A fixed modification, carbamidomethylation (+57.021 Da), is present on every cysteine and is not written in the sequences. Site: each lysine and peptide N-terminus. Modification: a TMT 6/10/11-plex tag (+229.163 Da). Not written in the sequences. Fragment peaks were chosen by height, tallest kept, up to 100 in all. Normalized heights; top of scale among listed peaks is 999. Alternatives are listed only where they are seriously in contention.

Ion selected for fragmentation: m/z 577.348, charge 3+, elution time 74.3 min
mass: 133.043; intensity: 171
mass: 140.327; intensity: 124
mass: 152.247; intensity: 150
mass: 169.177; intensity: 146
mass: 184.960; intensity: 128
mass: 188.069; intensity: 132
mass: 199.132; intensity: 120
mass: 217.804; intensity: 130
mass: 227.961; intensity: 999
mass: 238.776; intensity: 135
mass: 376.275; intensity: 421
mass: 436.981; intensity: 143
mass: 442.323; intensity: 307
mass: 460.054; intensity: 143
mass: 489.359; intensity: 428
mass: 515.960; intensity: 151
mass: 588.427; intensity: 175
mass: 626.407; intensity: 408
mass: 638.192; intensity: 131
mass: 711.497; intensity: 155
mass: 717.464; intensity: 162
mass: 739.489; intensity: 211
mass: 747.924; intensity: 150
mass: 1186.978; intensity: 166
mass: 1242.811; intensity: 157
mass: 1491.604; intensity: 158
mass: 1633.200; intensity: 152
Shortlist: {"VLPSICNEVLK": "99%"}
Monoisotopic mass: 1729.0214 Da
Explained intensity: 42%
Backbone bonds with an ion: 7 of 10
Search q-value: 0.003
From protein: Prohibitin (Phb2, A8DYI6)
Neutral mass: 1729.022 Da
Residues the ladder does not order: V1-L2, P3-S4, C6-N7
Interpreted peaks: y1 (376.275) | y2 (489.359) | y3 (588.427) | y4 (717.464) | b2 (442.323) | b4 (626.407) | b5 (739.489) | a5 (711.497) | imm C(cam) (133.043)

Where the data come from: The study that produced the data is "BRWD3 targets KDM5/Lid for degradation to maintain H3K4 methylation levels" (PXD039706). Source organism: Drosophila melanogaster. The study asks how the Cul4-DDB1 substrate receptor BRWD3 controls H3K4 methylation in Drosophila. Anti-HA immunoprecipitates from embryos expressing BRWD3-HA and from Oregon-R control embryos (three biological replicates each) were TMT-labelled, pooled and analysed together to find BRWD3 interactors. Experimental condition: material: embryos; time: 18-24 h after egg laying; extract: anti-HA immunoprecipitation; mixed conditions: BRWD3-HA IP and Oregon-R control IP, 3 replicates each. Digestion was done with trypsin. The peptide ions were fragmented by HCD; the mass spectrometer was Orbitrap Fusion.